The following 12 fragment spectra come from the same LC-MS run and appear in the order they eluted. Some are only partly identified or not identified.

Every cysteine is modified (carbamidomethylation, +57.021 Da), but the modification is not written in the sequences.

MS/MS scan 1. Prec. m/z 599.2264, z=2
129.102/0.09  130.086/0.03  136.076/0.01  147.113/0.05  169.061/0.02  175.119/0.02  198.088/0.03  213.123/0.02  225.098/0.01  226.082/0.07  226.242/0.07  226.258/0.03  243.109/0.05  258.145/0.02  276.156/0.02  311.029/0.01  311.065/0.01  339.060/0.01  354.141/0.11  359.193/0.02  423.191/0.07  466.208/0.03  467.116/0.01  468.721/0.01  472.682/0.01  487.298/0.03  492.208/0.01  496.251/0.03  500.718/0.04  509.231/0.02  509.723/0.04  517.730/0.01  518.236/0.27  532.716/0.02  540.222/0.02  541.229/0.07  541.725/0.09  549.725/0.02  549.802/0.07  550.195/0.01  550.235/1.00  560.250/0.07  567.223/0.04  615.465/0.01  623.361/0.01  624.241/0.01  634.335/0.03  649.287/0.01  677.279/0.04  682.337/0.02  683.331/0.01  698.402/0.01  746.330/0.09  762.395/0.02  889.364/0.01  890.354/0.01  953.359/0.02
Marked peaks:
* 147.113 = y1
* 276.156 = y2
* 423.191 = y3
* 560.250 = y4
* 746.330 = y5
* 466.208 = y7^2+
* 129.102 = y1-H2O
* 130.086 = y1-NH3
* 258.145 = y2-H2O
* 359.193 = y3-CH4SO
* 496.251 = y4-CH4SO
* 500.718 = y8-H3PO4^2+
* 169.061 = b2-H3PO4
* 226.082 = b3-H3PO4
* 354.141 = b4-H3PO4
* 540.222 = b5-H3PO4
* 677.279 = b6-H3PO4
* 953.359 = b8-H3PO4
* 550.235 = precursor-H3PO4^2+
* 567.223 = precursor-CH4SO^2+
Rank 1: [Acetyl]-GS[Phospho]GQWHM[Oxidation]EK
Probability correct: 99%
Precursor error: +5.1 ppm; Matched intensity: 62%; Order not fixed by the main ion series: G1-S2, G3-Q4

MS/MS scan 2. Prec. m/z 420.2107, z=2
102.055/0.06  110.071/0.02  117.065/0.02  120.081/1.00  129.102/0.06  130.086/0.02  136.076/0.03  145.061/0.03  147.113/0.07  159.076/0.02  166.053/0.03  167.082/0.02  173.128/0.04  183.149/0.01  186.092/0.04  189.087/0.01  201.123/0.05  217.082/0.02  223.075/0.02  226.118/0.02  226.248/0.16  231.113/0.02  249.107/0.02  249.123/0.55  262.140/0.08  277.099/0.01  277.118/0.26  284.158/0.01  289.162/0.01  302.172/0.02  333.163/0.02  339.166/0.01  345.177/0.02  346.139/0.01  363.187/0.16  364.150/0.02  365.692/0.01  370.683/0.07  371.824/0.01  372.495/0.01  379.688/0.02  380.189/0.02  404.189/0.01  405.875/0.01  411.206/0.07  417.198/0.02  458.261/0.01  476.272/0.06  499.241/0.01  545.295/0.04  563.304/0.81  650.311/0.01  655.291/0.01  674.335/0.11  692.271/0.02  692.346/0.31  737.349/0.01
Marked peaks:
* 147.113 = y1
* 262.140 = y2
* 363.187 = y3
* 476.272 = y4
* 563.304 = y5
* 692.346 = y6
* 277.118 = b2
* 364.150 = b3
* 129.102 = y1-H2O
* 130.086 = y1-NH3
* 345.177 = y3-H2O
* 458.261 = y4-H2O
* 545.295 = y5-H2O
* 674.335 = y6-H2O
* 346.139 = b3-H2O
* 249.123 = a2
* 411.206 = precursor-H2O^2+
* 173.128 = internal-SL-CO
* 189.087 = internal-ES-CO
* 201.123 = internal-SL
* 217.082 = internal-ES
* 302.172 = internal-SLT
* 417.198 = internal-SLTD
* 102.055 = imm. E
* 120.081 = imm. F
Rank 1: FESLTDK
Probability correct: 95%
Precursor error: -0.5 ppm; Matched intensity: 84%; Order not fixed by the main ion series: none

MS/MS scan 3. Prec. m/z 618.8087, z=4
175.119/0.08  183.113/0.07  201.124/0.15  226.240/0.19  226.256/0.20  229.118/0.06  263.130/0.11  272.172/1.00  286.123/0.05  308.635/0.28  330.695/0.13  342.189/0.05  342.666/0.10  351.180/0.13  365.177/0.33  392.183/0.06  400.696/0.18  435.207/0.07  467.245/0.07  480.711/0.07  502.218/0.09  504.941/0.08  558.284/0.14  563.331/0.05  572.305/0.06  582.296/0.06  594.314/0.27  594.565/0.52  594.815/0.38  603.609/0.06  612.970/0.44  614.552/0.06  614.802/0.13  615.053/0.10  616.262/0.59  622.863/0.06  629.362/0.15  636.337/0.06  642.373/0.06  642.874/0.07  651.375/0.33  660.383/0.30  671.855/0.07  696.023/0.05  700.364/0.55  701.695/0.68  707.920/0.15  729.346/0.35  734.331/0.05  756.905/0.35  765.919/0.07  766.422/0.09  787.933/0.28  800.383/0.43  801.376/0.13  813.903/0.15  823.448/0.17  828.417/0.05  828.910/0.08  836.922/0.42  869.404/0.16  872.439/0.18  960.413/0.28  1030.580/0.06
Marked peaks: no assignments
Rank 1: no peptide assigned

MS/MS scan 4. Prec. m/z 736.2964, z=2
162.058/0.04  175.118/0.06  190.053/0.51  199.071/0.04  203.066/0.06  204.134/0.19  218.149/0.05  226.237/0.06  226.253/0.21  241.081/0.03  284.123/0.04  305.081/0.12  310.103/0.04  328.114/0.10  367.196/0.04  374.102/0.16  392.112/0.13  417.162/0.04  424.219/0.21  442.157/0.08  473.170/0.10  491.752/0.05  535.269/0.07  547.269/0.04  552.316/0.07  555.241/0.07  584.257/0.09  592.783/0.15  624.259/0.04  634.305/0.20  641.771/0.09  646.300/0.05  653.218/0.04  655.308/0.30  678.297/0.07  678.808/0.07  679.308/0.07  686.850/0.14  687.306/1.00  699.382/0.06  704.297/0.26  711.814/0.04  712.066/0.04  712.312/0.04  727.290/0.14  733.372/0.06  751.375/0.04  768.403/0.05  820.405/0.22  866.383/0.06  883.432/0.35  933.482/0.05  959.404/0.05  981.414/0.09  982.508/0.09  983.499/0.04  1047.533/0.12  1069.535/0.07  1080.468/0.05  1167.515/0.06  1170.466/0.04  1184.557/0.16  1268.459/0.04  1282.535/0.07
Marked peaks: no assignments
Rank 1: unidentified

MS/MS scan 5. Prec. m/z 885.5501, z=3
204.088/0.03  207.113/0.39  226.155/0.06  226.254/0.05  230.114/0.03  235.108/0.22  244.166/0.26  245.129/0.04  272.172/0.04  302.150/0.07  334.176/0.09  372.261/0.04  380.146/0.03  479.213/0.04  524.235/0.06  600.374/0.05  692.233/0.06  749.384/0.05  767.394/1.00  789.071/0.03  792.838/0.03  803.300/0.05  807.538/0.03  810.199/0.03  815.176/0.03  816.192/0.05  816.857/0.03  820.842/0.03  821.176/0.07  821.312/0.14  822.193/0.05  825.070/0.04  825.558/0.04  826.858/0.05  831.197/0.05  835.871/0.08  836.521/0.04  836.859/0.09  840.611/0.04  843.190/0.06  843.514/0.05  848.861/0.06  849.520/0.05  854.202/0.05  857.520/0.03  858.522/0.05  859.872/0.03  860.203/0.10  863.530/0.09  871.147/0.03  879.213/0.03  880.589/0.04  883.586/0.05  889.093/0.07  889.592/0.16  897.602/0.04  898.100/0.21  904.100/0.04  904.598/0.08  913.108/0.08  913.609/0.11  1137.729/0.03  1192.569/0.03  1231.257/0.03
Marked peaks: no assignments
Rank 1: none found

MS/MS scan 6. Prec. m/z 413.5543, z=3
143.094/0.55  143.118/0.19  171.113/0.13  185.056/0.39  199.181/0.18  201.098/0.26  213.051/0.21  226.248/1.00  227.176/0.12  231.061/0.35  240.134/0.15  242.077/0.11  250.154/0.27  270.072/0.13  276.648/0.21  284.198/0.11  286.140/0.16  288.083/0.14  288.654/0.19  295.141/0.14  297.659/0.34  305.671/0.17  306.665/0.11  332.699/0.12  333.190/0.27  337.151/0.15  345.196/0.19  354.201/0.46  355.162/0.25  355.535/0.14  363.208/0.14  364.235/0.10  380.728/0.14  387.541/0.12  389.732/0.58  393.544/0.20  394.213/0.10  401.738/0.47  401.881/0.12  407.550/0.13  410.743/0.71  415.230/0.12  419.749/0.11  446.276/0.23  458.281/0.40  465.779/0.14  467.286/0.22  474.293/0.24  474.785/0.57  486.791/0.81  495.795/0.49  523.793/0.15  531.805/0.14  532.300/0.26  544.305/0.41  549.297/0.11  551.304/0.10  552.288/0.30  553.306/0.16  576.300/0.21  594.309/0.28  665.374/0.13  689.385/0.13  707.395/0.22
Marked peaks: no assignments
Rank 1: no confident match

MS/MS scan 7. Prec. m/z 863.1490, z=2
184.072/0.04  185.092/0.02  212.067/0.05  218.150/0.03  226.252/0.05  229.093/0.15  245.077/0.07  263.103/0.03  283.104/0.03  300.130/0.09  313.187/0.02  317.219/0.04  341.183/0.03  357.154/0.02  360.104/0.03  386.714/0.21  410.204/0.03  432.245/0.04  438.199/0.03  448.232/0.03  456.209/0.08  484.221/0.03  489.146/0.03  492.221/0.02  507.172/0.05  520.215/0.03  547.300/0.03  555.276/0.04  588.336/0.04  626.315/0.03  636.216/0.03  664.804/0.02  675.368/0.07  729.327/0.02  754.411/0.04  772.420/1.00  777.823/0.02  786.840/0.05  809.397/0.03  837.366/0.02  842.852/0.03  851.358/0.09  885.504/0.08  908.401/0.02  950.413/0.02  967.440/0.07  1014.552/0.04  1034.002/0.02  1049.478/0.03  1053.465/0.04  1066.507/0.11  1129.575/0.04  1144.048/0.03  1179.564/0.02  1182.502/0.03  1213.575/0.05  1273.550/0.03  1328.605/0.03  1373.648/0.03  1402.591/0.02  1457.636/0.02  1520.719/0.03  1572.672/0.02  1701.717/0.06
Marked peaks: no assignments
Rank 1: not identified
Seems to contain ions of: NNAGYPHNVVFDEDEIPSGVDVAK, charge 3, m/z 862.74; its peaks: y2 218.150, b2 229.093, b3 300.130, y3 317.219, b4 357.154, y4 432.245, b5 520.215, y6 588.336, y7 675.368, y8 772.420, y9 885.504, b9 967.440, y10 1014.552, b10 1066.507, y11 1129.575, b11 1213.575, b12 1328.605, y13 1373.648, b13 1457.636, y14 1520.719, b14 1572.672, b15 1701.717

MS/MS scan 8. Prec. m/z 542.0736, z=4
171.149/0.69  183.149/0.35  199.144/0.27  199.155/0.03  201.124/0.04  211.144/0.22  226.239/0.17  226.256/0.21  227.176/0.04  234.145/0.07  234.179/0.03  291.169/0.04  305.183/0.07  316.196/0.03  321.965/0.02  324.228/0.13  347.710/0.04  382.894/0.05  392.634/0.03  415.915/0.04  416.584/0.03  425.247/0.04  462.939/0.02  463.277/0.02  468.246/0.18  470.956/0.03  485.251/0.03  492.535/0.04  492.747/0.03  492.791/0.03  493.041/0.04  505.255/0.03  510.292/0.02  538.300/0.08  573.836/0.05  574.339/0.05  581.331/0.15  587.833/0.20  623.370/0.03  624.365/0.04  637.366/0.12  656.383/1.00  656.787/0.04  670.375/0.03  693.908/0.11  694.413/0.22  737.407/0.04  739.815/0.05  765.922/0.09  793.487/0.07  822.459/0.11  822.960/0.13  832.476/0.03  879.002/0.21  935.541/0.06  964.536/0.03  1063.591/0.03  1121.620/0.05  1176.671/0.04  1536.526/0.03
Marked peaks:
* 234.145 = y2
* 305.183 = y3
* 468.246 = y4
* 581.331 = y5
* 291.169 = y5^2+
* 694.413 = y6
* 347.710 = y6^2+
* 793.487 = y7
* 1121.620 = y11
* 737.407 = y14^2+
* 765.922 = y15^2+
* 822.459 = y16^2+
* 879.002 = y17^2+
* 935.541 = y18^2+
* 656.383 = y19^3+
* 492.535 = y19^4+
* 199.144 = b2
* 637.366 = b13^2+
* 425.247 = b13^3+
* 171.149 = a2
* 183.149 = internal-PI-CO
* 211.144 = internal-PI
* 227.176 = internal-II
* 324.228 = internal-PII
* 822.960 = y16^2+ isotope
Rank 1: VVPIILGHSKGGDVVLLYASK
Probability correct: 50%
Competing matches: VVPLILGHSKGGDVVLLYASK (50%)

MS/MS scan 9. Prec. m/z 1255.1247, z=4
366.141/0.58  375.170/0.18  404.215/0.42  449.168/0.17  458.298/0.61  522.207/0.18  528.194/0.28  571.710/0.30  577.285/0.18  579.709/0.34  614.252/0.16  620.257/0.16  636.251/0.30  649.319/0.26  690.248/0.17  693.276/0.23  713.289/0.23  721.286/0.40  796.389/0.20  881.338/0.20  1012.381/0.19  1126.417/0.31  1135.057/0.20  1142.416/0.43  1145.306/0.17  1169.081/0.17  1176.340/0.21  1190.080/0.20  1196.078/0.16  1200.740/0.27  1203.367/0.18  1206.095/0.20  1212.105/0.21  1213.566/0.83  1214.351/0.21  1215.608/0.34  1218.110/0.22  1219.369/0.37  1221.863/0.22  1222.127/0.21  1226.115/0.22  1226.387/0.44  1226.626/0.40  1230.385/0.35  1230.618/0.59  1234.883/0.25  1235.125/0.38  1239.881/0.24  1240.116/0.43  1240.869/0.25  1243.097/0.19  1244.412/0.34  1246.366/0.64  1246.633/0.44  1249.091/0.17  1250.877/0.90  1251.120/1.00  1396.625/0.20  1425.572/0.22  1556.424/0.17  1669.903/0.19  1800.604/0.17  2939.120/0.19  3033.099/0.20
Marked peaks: no assignments
Rank 1: unassigned

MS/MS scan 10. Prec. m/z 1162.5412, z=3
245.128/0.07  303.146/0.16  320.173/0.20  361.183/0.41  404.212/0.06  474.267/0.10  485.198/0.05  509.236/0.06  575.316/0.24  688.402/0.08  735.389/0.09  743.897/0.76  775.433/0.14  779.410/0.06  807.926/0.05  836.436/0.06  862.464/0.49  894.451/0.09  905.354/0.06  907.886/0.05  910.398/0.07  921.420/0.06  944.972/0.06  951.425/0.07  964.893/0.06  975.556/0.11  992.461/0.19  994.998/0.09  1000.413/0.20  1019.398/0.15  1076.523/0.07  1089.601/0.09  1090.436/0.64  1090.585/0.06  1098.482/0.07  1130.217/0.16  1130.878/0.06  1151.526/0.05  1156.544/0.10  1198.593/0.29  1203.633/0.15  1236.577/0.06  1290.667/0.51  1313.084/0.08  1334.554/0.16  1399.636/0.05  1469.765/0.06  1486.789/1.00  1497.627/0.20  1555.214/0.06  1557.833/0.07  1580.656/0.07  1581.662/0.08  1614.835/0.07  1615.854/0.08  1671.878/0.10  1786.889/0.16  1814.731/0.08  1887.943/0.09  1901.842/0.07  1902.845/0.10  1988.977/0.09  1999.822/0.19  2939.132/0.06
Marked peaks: no assignments
Rank 1: not identified

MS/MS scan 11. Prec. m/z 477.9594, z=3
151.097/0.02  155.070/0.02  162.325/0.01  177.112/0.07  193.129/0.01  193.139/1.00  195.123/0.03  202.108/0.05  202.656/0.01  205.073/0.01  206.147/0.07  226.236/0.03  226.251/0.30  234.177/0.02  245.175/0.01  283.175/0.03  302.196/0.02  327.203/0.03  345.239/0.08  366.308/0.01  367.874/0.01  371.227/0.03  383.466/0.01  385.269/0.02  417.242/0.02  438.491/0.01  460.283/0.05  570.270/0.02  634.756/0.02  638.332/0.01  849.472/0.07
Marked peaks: no assignments
Rank 1: no reliable match

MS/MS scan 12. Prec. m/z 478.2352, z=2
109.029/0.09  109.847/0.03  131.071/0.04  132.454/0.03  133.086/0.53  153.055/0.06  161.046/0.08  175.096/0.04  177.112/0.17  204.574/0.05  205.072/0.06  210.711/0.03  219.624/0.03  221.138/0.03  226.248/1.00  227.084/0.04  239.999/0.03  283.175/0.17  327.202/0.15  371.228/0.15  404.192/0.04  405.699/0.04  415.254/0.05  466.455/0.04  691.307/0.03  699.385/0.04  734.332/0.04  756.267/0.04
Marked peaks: no assignments
Rank 1: no reliable match

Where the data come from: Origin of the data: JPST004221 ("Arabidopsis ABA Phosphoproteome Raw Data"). Origin (species): Arabidopsis thaliana. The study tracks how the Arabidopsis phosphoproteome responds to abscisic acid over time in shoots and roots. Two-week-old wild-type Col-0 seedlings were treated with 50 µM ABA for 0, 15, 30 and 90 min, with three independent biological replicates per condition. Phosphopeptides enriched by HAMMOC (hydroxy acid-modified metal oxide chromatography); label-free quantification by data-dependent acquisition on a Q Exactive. Sample details: strain: Col-0; genotype: wild type; material: shoot; treatment: abscisic acid (ABA); dose: 50 µM; time: 90 min; extract: phosphopeptide enrichment (HAMMOC). The peptides come from proteins digested with trypsin. MS instrument: Q Exactive | fragmentation: HCD.